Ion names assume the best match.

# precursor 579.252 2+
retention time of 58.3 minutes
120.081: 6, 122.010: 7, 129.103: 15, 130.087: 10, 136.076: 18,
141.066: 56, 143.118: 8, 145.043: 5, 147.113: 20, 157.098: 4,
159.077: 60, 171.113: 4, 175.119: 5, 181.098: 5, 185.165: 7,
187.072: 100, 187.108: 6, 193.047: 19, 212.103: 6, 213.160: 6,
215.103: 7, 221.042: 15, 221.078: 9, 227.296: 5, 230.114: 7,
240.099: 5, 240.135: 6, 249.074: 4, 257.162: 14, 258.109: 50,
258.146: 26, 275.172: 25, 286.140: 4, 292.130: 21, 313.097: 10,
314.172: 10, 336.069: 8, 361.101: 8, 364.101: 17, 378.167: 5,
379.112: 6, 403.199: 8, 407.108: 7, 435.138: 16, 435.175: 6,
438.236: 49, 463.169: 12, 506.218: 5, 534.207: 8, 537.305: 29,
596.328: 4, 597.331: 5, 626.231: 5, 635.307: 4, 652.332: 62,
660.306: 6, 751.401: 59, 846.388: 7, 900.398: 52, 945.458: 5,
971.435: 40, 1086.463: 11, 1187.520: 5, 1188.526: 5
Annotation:
129.10: y1-H2O
130.09: y1-NH3
136.08: Y immonium
147.11: y1
159.08: a2
187.07: b2
187.11: internal VD-CO
193.05: internal AC[Methylthio]-CO
215.10: internal VD
221.04: internal AC[Methylthio]
221.08: internal C[Methylthio]V-CO
230.11: a3
240.10: b3-H2O
249.07: internal C[Methylthio]V
257.16: y2-H2O
258.11: b3
258.15: y2-NH3
275.17: y2
292.13: internal YQ
314.17: internal VDV
336.07: internal DAC[Methylthio]
364.10: internal C[Methylthio]VD
378.17: internal DVY
379.11: a4
407.11: b4
435.14: internal DAC[Methylthio]V
438.24: y3
463.17: internal C[Methylthio]VDV
537.31: y4
635.31: y5-NH3
652.33: y5
751.40: y6
900.40: y7
971.44: y8
1086.46: y9
Interpretation: ADAC[Methylthio]VDVYQK
Confidence: 99%
Modified residues: methylthio (MMTS) blocking on C4; Calculated monoisotopic mass: 1156.4893 Da; Cleavages seen: 9 of 9; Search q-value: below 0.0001; Order taken from the database: none

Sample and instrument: Organism(s): Arabidopsis thaliana. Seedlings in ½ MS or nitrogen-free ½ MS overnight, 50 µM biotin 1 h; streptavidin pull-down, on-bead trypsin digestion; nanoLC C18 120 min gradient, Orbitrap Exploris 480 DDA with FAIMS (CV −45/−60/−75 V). The digesting enzyme was trypsin. The instrument in this experiment was Orbitrap Exploris 480; ions were fragmented by HCD.